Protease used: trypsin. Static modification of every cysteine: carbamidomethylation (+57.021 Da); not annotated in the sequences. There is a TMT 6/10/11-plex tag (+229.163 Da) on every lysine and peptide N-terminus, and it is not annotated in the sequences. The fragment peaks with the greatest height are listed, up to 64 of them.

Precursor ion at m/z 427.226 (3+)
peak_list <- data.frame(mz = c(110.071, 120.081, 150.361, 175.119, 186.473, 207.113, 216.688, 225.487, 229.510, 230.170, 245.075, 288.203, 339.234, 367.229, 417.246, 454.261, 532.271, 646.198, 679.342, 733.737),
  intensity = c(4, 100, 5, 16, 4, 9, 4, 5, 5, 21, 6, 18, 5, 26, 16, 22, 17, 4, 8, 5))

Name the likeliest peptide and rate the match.
HSFFDELR
Probability correct: 99%

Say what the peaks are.
- 110.071: immonium H
- 120.081: immonium F
- 175.119: y_1
- 230.170: intact tag
- 245.075: int(DE)
- 288.203: y_2
- 339.234: a_1
- 367.229: b_1
- 417.246: y_3
- 454.261: b_2
- 532.271: y_4
- 679.342: y_5

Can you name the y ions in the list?
y1, y2, y3, y4 and y5.

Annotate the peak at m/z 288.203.
That peak, m/z 288.203, is y_2: the last 2 residues (LR), charge 1+.

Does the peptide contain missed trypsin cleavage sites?
No site was missed.